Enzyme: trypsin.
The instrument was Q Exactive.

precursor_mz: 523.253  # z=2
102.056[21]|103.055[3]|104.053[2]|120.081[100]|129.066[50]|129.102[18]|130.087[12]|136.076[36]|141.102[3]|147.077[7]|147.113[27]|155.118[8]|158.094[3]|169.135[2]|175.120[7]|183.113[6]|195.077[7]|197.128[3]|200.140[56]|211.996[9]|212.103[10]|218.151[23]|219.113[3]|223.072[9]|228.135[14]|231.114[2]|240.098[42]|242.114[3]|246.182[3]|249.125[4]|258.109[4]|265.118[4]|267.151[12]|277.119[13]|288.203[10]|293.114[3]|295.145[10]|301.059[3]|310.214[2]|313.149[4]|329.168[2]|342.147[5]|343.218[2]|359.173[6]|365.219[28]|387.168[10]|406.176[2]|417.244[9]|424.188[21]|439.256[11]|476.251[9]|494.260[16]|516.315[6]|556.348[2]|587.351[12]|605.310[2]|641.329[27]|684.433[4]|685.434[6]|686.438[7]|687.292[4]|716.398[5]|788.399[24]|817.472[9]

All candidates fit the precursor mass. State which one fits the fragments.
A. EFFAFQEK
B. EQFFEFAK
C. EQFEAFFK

Final answer: B, EQFFEFAK. The number of matched b and y ions is 3 for A, 7 for B and 4 for C.

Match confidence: almost certain, 99%
Fragment annotation: 102.056 a1, 120.081 imm F, 129.102 y1-H2O, 130.087 y1-NH3, 147.113 y1, 200.140 y2-H2O, 218.151 y2, 219.113 int. FA, 240.098 b2-H2O, 249.125 int. FE-CO, 258.109 b2, 267.151 int. FF-CO, 277.119 int. FE, 295.145 int. FF, 365.219 y3, 387.168 b3-H2O, 406.176 int. FFE-H2O, 424.188 int. FFE, 476.251 y4-H2O, 494.260 y4, 641.329 y5, 788.399 y6